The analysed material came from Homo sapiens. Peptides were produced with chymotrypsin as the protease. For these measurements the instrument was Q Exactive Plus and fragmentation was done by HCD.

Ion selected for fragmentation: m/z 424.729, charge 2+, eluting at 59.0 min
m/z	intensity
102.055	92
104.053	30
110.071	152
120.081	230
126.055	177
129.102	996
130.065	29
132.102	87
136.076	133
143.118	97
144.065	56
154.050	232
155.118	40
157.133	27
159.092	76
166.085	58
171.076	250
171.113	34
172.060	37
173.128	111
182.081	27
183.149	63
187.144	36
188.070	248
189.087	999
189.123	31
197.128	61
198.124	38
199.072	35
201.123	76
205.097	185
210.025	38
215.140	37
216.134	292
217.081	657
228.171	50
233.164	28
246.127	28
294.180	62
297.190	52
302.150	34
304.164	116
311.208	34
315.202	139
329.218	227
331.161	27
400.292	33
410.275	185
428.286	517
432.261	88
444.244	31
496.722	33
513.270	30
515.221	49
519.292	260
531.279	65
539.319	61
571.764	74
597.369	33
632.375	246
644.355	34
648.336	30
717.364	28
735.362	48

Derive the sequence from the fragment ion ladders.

Precursor m/z 424.729, charge 2+, neutral mass 847.443 Da.

y ladder as read from the C-terminus, with water plus a proton (19.018) as the base:
y1 205.097: +186.079 = W
y2 304.164: +99.067 = V
y3 432.261: +128.097 = K
y4 519.292: +87.031 = S
y5 632.375: +113.083 = L/I
End of the y ladder to MH+: 216.08 = possibly D + T, or E + S (order not shown)

Stepping through the b ions from the N-terminus, beginning from a proton (1.007):
b2 217.081: +216.074 = possibly D + T, or E + S (order not shown)
b 644.355: +427.274 = an open gap
The gap from the last b ion to the whole peptide (MH+, less water) is 186.09, which corresponds to W

These steps get as far as [gap 216.074]LSKVW, leaving the gaps open. Read L as L or I.

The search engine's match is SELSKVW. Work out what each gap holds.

SE accounts for the 216.074 gap (calc. 216.075).
Its calculated mass is 847.444 Da, and the precursor gives 847.443.

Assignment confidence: 0.98
Explained peaks:
102.06,immonium E
159.09,immonium W
189.09,a2
199.07,b2-H2O
205.10,y1
217.08,b2
297.19,int SKV-H2O
304.16,y2
311.21,int LSK-H2O
315.20,int SKV
329.22,int LSK
428.29,int LSKV
432.26,y3
519.29,y4
632.38,y5
644.36,b6